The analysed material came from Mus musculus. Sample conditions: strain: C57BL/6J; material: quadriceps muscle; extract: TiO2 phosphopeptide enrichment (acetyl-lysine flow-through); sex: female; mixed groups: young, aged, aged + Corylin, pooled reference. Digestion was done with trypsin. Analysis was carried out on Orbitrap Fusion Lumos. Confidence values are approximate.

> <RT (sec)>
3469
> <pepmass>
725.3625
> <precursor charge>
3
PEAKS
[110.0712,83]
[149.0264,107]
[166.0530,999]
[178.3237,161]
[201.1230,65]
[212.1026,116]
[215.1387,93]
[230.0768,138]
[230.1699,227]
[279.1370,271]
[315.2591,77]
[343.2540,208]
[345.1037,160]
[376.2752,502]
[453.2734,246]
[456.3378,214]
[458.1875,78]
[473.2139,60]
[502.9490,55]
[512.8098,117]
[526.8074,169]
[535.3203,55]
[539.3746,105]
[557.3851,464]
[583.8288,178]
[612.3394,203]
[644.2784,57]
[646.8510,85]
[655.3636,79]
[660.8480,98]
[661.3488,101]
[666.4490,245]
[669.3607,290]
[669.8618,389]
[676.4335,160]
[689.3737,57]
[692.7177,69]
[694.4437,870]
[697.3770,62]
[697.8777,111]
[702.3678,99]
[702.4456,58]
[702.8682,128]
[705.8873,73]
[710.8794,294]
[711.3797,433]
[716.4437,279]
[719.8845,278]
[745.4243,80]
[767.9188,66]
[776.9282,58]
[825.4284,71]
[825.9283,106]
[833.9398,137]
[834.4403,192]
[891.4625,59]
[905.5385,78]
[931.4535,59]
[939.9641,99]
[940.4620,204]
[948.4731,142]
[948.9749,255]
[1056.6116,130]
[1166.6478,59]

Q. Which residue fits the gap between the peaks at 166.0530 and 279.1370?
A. They sit 113.0840 apart, and that matches leucine or isoleucine (L/I) (residue mass 113.0841).

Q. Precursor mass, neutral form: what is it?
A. In daltons, 2173.066, from (m/z − 1.00728) × 3.

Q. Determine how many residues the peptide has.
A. Number of residues: 17.

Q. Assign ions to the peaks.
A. 166.0530 -> y1 +M[Oxidation], 279.1370 -> y2 +I, 343.2540 -> b1 +[TMT6plex]-I, 456.3378 -> b2 +I, 557.3851 -> b3 +T, 694.4437 -> b4 +H, 905.5385 -> b6 +PN, 453.2734 -> b6²⁺, 526.8074 -> b7²⁺ +F, 1166.6478 -> b8 +N, 583.8288 -> b8²⁺, 612.3394 -> b9²⁺ +G, 669.3607 -> b10²⁺ +N, 719.8845 -> b11²⁺ +T, 833.9398 -> b13²⁺ +LD, 948.4731 -> b15²⁺ +ND, 215.1387 -> y2-CH4SO, 539.3746 -> b3-H2O, 676.4335 -> b4-H2O, 660.8480 -> b10-NH3²⁺, 710.8794 -> b11-H2O²⁺, 767.9188 -> b12-NH3²⁺, 825.4284 -> b13-NH3²⁺, 939.9641 -> b15-NH3²⁺, 315.2591 -> a1, 666.4490 -> a4, 212.1026 -> int PN, 230.0768 -> int DN, 345.1037 -> int DND, 458.1875 -> int LDND, 473.2139 -> int PNFN, 644.2784 -> int PNFNGN, 110.0712 -> immonium H, 230.1699 -> whole tag, 661.3488 -> b10-NH3²⁺ 13C, 669.8618 -> b10²⁺ 13C, 711.3797 -> b11-H2O²⁺ 13C, 825.9283 -> b13-NH3²⁺ 13C, 834.4403 -> b13²⁺ 13C, 940.4620 -> b15-NH3²⁺ 13C, 948.9749 -> b15²⁺ 13C

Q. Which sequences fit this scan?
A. [TMT6plex]-IITHPNFNGNTLDNDIM[Oxidation] - 0.99

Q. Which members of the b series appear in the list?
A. b1, b2, b3, b4, b6, b7, b8, b9, b10, b11, b13 and b15.

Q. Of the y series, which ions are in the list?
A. y1 and y2.